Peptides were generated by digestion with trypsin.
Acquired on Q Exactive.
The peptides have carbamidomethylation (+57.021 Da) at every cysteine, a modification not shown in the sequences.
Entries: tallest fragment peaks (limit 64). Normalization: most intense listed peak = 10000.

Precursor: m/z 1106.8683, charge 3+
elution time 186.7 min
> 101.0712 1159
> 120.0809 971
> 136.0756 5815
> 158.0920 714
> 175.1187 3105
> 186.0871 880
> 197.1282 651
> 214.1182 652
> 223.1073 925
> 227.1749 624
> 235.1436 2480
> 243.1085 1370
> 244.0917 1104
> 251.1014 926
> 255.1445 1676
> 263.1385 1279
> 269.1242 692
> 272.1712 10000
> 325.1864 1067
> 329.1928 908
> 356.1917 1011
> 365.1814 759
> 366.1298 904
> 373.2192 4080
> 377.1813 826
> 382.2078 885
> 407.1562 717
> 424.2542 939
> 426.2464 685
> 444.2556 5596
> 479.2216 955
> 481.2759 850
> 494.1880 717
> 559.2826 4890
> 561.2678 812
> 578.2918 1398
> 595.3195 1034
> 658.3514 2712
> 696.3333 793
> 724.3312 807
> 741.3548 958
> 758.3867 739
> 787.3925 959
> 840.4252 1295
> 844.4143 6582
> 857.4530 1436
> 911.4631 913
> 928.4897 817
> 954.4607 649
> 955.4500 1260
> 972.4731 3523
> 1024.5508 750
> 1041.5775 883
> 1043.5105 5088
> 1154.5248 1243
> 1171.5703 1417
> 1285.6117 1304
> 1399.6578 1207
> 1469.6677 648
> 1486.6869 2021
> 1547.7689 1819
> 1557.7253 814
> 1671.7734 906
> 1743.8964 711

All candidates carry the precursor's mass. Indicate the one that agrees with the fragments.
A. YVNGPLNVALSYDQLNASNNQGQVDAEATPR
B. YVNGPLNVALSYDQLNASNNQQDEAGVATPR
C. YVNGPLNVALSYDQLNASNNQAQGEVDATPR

YVNGPLNVALSYDQLNASNNQAQGEVDATPR, option C. b and y ions matched: 17 for A, 17 for B and 22 for C.

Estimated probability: 99%
Peak identities: 101.0712 imm(Q); 136.0756 imm(Y); 158.0920 y1-17; 175.1187 y1; 186.0871 internal-NA; 214.1182 y4-17(2+); 223.1073 internal-SY-28; 235.1436 a2; 243.1085 internal-NQ; 244.0917 internal-DQ; 251.1014 internal-SY; 255.1445 y2-17; 263.1385 b2; 269.1242 internal-NGP; 272.1712 y2; 325.1864 internal-PLN; 356.1917 y3-17; 366.1298 internal-SYD; 373.2192 y3; 377.1813 b3; 382.2078 internal-NGPL; 407.1562 internal-YDQ; 424.2542 internal-PLNV; 426.2464 y4-18; 444.2556 y4; 494.1880 internal-SYDQ; 559.2826 y5; 658.3514 y6; 741.3548 b7-17; 758.3867 b7; 787.3925 y7; 840.4252 b8-17; 844.4143 y8; 857.4530 b8; 911.4631 b9-17; 928.4897 b9; 954.4607 y9-18; 955.4500 y9-17; 972.4731 y9; 1024.5508 b10-17; 1041.5775 b10; 1043.5105 y10; 1171.5703 y11; 1285.6117 y12; 1399.6578 y13; 1469.6677 y14-17; 1486.6869 y14; 1557.7253 y15; 1671.7734 y16